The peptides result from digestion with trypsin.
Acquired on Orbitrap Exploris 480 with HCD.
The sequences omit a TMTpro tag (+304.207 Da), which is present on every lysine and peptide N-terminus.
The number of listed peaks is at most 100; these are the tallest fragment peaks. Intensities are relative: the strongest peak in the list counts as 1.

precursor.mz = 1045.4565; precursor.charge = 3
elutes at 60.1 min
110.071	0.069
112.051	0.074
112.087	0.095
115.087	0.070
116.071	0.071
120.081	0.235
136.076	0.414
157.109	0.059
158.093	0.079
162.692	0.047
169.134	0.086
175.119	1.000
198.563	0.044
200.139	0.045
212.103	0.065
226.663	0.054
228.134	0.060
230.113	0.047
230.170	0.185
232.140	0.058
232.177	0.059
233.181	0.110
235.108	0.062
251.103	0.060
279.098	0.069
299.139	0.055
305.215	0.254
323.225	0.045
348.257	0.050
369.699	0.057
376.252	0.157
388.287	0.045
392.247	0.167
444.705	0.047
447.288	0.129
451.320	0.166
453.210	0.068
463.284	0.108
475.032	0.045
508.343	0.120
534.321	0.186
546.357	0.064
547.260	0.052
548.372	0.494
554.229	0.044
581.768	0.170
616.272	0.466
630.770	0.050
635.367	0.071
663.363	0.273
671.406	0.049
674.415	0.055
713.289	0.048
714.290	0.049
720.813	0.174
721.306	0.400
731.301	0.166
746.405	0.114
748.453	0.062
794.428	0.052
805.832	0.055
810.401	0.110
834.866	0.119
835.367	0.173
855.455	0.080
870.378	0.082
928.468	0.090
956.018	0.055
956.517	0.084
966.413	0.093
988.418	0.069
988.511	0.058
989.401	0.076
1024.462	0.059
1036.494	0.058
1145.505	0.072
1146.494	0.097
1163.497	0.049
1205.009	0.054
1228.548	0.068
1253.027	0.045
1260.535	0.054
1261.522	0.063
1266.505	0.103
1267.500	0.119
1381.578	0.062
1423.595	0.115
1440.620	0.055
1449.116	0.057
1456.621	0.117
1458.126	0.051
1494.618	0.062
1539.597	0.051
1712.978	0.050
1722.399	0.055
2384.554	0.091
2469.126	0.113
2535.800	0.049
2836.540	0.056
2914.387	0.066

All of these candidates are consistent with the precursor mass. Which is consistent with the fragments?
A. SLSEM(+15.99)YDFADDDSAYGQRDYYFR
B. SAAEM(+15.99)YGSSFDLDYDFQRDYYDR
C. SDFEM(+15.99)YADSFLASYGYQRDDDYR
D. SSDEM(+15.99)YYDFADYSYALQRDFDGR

Option B. The b and y ion matches total 2 for A, 13 for B, 3 for C and 4 for D.

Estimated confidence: 0.99
Fragment assignments: 112.087: immonium R-NH3 | 120.081: immonium F | 136.076: immonium Y | 157.109: y(1)-H2O | 158.093: y(1)-NH3 | 175.119: y(1) | 305.215: tag ion | 392.247: b(1) | 453.210: y(3) | 463.284: b(2) | 534.321: b(3) | 547.260: DFQR internal | 581.768: y(8) 2+ | 616.272: y(4) | 630.770: y(9)-NH3 2+ | 635.367: a(4) | 663.363: b(4) | 713.289: y(5)-H2O | 720.813: y(10) 2+ | 731.301: y(5) | 746.405: b(5)-CH4SO | 810.401: b(5) | 834.866: y(12) 2+ | 835.367: y(12) 2+ 13C | 870.378: y(6)-NH3 | 1145.505: y(8)-NH3 | 1260.535: y(9)-NH3 | 1423.595: y(10)-NH3 | 1440.620: y(10)